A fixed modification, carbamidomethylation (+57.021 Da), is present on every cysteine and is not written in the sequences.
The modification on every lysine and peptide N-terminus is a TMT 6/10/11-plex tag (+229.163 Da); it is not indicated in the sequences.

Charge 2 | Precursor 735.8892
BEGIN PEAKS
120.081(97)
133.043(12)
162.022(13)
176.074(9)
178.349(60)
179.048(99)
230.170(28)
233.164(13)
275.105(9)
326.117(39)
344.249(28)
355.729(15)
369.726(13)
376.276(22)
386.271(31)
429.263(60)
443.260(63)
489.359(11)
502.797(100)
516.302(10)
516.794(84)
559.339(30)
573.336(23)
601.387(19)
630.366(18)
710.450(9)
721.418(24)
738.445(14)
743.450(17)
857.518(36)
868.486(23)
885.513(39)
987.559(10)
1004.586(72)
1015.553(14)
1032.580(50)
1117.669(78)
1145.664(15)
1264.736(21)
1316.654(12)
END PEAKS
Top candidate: RPPSAFFLFC
Match confidence: 99%
Mods: only the fixed ones; Calculated monoisotopic mass: 1469.7692 Da; Precursor mass error: -3.7 ppm; Explained intensity: 64%; Bond coverage: 6 of 9; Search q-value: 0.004; Measured neutral mass: 1469.764 Da; Residues the ladder does not order: P2-A5
Assigned peaks:
mz,ion
120.081,imm. F
133.043,imm. C(cam)
179.048,y1
230.170,tag ion
326.117,y2
369.726,b5++
386.271,b1
443.260,b6++
516.794,b7++
573.336,b8++
710.450,a5
721.418,b5-NH3
738.445,b5
857.518,a6
868.486,b6-NH3
885.513,b6
1004.586,a7
1015.553,b7-NH3
1032.580,b7
1117.669,a8
1145.664,b8

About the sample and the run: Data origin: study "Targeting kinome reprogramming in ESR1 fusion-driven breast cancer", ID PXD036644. The study covers Homo sapiens and Mus musculus. Sample conditions: material: patient-derived xenograft tumor; clinical group: ER-positive breast cancer; fraction: 05. Protein digestion was performed with trypsin. Note that the data were acquired on LTQ Orbitrap with HCD fragmentation.